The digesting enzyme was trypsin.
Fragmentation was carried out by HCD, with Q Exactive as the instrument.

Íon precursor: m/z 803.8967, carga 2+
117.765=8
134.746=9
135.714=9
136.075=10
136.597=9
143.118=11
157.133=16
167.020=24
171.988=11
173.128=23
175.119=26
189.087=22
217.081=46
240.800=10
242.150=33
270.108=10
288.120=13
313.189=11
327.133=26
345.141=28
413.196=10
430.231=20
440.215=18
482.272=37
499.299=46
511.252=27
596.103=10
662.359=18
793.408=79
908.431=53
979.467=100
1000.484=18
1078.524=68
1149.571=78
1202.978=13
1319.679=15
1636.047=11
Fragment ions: y1 +R 175.119; y4 +PNL 499.299; y5 +Y 662.359; y6 +M 793.408; y7 +D 908.431; y8 +A 979.467; y9 +V 1078.524; y10 +A 1149.571; y12 +GL 1319.679; b2 +SE 217.081; b3 +A 288.120; b4 +G 345.141; y4-NH3 482.272; b3-H2O 270.108; b4-H2O 327.133; b5-H2O 440.215; b6-H2O 511.252; a2 189.087; AGL internal 242.150; AGLA internal 313.189; immonium Y 136.075
Top hit: SEAGLAVADMYPNLR 99%
PTMs: none
Share of listed intensity explained: 78%
Backbone bonds with an ion: 11 of 14
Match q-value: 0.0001
Stretches of unproven order: S1-E2, P12-L14